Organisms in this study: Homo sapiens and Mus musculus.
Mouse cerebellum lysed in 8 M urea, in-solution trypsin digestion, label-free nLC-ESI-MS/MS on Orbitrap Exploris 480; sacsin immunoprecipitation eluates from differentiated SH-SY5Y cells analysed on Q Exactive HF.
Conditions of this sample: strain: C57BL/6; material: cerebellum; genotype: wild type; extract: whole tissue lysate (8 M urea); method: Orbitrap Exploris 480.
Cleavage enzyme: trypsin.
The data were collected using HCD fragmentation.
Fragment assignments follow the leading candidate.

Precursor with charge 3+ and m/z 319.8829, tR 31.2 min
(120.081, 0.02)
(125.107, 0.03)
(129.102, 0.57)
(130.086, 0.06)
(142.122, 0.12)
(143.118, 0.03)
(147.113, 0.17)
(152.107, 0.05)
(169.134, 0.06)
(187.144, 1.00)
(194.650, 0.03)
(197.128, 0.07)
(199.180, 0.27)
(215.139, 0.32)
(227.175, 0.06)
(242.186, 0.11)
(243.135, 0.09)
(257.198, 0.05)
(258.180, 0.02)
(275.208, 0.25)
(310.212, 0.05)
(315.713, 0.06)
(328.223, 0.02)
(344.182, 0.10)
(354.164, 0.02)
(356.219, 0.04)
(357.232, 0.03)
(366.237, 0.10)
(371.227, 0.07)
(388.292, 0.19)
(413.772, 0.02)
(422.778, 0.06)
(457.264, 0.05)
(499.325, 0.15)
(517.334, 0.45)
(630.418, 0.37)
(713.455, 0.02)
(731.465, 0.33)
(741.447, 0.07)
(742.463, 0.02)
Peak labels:
147.113 y1
275.208 y2
388.292 y3
194.650 y3(2+)
517.334 y4
630.418 y5
315.713 y5(2+)
731.465 y6
366.237 y6(2+)
422.778 y7(2+)
227.175 b2
328.223 b3
129.102 y1-H2O
130.086 y1-NH3
257.198 y2-H2O
258.180 y2-NH3
499.325 y4-H2O
713.455 y6-H2O
357.232 y6-H2O(2+)
413.772 y7-H2O(2+)
310.212 b3-H2O
199.180 a2
187.144 internal-LT-CO
197.128 internal-LT-H2O
215.139 internal-LT
242.186 internal-IK
243.135 internal-IE
344.182 internal-TIE
356.219 internal-IEI
371.227 internal-EIK
457.264 internal-LTIE
First choice: ILTIEIKK, 0.99
Mods: none; Elemental formula: C45H84N10O12; Monoisotopic mass: 956.6270 Da; Precursor error: -0.2 ppm; Matched intensity: 93%; Bonds covered: 7 of 7